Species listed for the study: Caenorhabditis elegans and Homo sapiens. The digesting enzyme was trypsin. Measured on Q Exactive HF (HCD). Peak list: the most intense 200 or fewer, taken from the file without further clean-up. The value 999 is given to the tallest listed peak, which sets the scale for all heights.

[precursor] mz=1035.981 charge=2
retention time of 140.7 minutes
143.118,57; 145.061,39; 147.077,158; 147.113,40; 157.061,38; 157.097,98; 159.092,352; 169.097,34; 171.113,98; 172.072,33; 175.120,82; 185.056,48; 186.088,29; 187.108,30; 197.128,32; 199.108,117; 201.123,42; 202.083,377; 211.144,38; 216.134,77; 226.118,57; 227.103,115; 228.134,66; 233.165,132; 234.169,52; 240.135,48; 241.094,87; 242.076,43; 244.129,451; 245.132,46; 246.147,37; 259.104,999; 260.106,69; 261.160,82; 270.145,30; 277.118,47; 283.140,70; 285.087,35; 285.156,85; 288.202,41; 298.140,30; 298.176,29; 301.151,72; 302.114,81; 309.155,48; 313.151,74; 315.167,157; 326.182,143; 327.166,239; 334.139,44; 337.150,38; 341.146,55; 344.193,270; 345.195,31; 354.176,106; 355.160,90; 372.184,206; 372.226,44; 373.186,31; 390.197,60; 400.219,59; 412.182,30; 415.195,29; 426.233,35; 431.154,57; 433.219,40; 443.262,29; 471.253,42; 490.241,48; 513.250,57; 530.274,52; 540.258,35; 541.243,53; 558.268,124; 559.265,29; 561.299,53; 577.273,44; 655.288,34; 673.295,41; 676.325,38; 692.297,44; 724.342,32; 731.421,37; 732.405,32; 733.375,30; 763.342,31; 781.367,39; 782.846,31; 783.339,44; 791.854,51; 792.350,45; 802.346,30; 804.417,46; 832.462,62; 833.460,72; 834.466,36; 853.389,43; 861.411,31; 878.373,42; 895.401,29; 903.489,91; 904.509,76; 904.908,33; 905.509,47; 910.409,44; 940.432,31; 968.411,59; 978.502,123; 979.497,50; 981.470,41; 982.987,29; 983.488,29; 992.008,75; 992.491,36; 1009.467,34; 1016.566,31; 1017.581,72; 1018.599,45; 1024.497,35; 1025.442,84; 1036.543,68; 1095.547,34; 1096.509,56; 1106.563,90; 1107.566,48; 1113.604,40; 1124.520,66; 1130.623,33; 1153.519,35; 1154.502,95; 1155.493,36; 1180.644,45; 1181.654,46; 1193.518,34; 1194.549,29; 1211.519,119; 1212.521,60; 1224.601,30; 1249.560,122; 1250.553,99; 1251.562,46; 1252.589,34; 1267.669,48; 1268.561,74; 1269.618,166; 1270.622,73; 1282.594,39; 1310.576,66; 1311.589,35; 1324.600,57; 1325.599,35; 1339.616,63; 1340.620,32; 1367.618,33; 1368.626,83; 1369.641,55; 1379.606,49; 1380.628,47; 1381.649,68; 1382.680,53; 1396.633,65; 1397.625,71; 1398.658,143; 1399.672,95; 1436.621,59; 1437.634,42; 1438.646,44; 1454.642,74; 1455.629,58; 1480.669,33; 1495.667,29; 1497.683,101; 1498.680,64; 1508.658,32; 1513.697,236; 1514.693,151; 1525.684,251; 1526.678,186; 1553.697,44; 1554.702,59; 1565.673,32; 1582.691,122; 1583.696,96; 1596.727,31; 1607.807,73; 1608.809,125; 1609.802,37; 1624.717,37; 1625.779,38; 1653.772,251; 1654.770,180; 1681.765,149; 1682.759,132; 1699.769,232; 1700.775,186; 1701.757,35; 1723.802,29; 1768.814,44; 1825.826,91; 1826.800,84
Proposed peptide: SNGLWDEYQRFEGVSGVAG
Certainty: confident
Mods: none
Intensity explained: 62%
Backbone bonds with an ion: 16 of 18
Precursor neutral mass: 2069.947 Da
Order taken from the database: S1-N2, A18-G19
Annotated peaks:
ion	m/z
int(GL-CO)	143.118
int(SG)	145.061
y2	147.077
int(GV)	157.097
imm(W)	159.092
int(VS-H2O)	169.097
int(GL)	171.113
int(NG)	172.072
b2-NH3	185.056
int(VS)	187.108
b2	202.083
int(GVS-H2O)	226.118
y3-H2O	228.134
b3-H2O	241.094
b3-NH3	242.076
int(GVS)	244.129
int(GVS) iso1	245.132
y3	246.147
b3	259.104
b3 iso1	260.106
int(FE)	277.118
y4-H2O	285.156
int(GVSG)	301.151
int(WD)	302.114
int(SGVA)	315.167
int(FEG)	334.139
a4	344.193
a4 iso1	345.195
b4-H2O	354.176
b4-NH3	355.160
b4	372.184
b4 iso1	373.186
y5	390.197
int(LWD)	415.195
int(WDE)	431.154
int(RFE)	433.219
y6-H2O	471.253
int(RFEG)	490.241
a5	530.274
b5-H2O	540.258
b5-NH3	541.243
b5	558.268
int(EYQR)	577.273
b6-H2O	655.288
b6	673.295
b12++	763.342
b13-H2O++	782.846
b13-NH3++	783.339
b13++	791.854
b13++ iso1	792.350
b7	802.346
b16-NH3++	904.908
y10	978.502
y10 iso1	979.497
y11	1106.563
y11 iso1	1107.566
b10	1249.560
b10 iso1	1250.553
b10 iso2	1251.562
y12-NH3	1252.589
y12	1269.618
y12 iso1	1270.622
a11	1368.626
a11 iso1	1369.641
b11-NH3	1379.606
y13-NH3	1381.649
b11	1396.633
b11 iso1	1397.625
y13	1398.658
y13 iso1	1399.672
y14-H2O	1495.667
a12	1497.683
a12 iso1	1498.680
b12-NH3	1508.658
y14	1513.697
y14 iso1	1514.693
b12	1525.684
b12 iso1	1526.678
a13	1554.702
b13-NH3	1565.673
b13	1582.691
b13 iso1	1583.696
a14	1653.772
a14 iso1	1654.770
b14	1681.765
b14 iso1	1682.759
y15	1699.769
y15 iso1	1700.775
b15	1768.814
b16	1825.826